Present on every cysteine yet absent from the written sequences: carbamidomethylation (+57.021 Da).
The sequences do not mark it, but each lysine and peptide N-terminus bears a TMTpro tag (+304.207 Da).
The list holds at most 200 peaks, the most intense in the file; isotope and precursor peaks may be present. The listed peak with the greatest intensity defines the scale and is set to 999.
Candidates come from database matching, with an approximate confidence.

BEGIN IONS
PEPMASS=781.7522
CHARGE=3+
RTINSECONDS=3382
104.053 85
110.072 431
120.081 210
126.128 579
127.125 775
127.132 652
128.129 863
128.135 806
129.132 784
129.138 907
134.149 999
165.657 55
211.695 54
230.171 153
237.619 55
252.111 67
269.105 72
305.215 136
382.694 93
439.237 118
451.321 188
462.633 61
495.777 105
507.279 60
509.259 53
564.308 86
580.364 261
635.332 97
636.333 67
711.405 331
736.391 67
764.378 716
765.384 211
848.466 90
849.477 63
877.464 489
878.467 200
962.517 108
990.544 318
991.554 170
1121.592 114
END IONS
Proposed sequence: SDGAELLMFLNHMEK
Certainty: confident, 99%
Other contenders: nothing close
PTMs: only the fixed ones
Molecular formula: C91[13C]14H169N21[15N]4O30S2
Theoretical neutral mass: 2342.2260 Da
Mass error: +3.8 ppm
Matched intensity: 92%
Cleavages seen: 12 of 14
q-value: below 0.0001
Protein match: Sacsin (Sacs, Q9JLC8)
Protein's organism: Mus musculus
Precursor neutral mass: 2342.235 Da
Peak labels: 451.321: y(1), 580.364: y(2), 711.405: y(3), 848.466: y(4), 962.517: y(5), 507.279: b(2), 564.308: b(3), 635.332: b(4), 764.378: b(5), 877.464: b(6), 990.544: b(7), 1121.592: b(8), 252.111: int. NH, 104.053: imm. M, 110.072: imm. H, 120.081: imm. F, 305.215: tag ion, 126.128: reporter ion, 127.125: reporter ion, 127.132: reporter ion, 128.129: reporter ion, 128.135: reporter ion, 129.132: reporter ion, 129.138: reporter ion, 134.149: reporter ion, 636.333: b(4) 13C, 765.384: b(5) 13C, 849.477: y(4) 13C, 878.467: b(6) 13C, 991.554: b(7) 13C

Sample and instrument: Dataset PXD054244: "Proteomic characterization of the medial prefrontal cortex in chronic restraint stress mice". Taxon: Mus musculus. The sample: material: medial prefrontal cortex. Protein cleavage by trypsin. Instrument | Orbitrap Fusion Lumos.